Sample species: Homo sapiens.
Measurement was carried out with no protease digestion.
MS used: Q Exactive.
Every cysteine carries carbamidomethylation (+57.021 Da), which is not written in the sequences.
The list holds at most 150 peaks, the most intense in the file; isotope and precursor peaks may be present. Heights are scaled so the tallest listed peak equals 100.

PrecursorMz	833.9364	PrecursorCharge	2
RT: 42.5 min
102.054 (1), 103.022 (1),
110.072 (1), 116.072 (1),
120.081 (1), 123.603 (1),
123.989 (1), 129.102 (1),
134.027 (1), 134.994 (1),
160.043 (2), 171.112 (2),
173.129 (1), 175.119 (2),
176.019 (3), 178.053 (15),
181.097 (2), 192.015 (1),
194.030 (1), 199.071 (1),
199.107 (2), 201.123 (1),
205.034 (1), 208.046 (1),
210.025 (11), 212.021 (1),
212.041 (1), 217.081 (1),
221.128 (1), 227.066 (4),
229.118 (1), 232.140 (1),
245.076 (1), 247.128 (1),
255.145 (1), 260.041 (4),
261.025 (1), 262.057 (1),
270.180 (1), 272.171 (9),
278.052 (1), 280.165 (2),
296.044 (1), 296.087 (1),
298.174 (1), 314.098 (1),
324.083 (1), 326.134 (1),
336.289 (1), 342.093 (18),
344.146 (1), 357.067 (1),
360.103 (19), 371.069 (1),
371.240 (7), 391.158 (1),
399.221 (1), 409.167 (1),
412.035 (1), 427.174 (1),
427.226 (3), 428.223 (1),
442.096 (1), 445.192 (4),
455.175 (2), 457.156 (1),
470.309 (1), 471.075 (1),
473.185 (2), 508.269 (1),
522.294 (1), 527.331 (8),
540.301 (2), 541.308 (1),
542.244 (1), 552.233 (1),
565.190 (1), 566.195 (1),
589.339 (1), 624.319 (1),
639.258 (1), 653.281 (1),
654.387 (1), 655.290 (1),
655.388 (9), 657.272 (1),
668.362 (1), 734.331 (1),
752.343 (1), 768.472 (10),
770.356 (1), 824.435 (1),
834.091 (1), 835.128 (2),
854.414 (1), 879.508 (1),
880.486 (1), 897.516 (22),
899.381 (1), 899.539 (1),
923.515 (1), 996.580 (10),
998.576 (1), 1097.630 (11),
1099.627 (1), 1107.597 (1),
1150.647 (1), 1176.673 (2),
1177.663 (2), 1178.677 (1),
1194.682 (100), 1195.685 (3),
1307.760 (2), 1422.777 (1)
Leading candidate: EDDLPTVELQGVVPR (near certain, 99%)
Modified residues: none
Mass error: +0.5 ppm
Explained intensity: 77%
Bond coverage: 13 of 14
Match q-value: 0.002
From protein: Coagulation factor XIII A chain (F13A1, P00488)
Residues: 24-38
Fragment annotation: y1 (175.119) | y2 (272.171) | y3 (371.240) | y4 (470.309) | y5 (527.331) | y6 (655.388) | y7 (768.472) | y8 (897.516) | y9 (996.580) | y10 (1097.630) | y11 (1194.682) | y12 (1307.760) | y12^2 (654.387) | b2 (245.076) | b3 (360.103) | b4 (473.185) | b7 (770.356) | y2-17 (255.145) | y8-18 (879.508) | y8-17 (880.486) | y11-18 (1176.673) | b2-18 (227.066) | b3-18 (342.093) | b4-18 (455.175) | b5-18 (552.233) | b6-18 (653.281) | b7-18 (752.343) | a1 (102.054) | a2 (217.081) | a4 (445.192) | int(PT-28) (171.112) | int(TV-28) (173.129) | int(PT-18) (181.097) | int(PT) (199.107) | int(TV) (201.123) | int(DL) (229.118) | int(PTV-18) (280.165) | int(PTV) (298.174) | int(DDL) (344.146) | int(PTVEL) (540.301) | int(PTVELQ) (668.362) | int(PTVEL)+i (541.308) | y11+i (1195.685)